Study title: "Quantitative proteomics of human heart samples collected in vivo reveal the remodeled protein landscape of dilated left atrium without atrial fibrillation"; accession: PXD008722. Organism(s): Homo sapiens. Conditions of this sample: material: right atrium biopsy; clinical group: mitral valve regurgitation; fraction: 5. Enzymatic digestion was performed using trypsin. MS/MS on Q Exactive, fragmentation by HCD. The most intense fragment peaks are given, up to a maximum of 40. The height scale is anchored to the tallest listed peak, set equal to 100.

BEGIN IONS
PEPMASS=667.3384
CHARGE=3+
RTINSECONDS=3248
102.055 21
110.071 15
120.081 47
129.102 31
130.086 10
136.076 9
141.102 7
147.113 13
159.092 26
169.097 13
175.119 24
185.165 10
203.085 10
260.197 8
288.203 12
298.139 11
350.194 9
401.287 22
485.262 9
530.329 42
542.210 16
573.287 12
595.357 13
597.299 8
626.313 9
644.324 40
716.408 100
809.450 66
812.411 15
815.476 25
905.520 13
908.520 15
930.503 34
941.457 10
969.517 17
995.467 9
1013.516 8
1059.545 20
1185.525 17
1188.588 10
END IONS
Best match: DSKLEAPAEEDVWEILR
Confidence: 0.99
PTMs: none | Chemical formula: C88H138N22O31 | Monoisotopic mass: 1998.9898 Da | Precursor mass error: +1.8 ppm | Bond coverage: 11 of 16 | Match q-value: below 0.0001 | Source protein: Myosin-binding protein C, cardiac-type (MYBPC3, Q14896) | Position in protein: 310-326 | Organism: Homo sapiens | Order not shown by the fragments: D1-E5, P7-A8
Labelled peaks:
102.055: E immonium
141.102: internal-AP-CO
159.092: W immonium
169.097: internal-AP
175.119: y1
288.203: y2
298.139: internal-EAP
350.194: y5-NH3++
401.287: y3
530.329: y4
542.210: internal-PAEED
573.287: b5
626.313: b6-H2O
644.324: b6
716.408: y5
812.411: b8
815.476: y6
930.503: y7
941.457: b9
1059.545: y8
1185.525: b11
1188.588: y9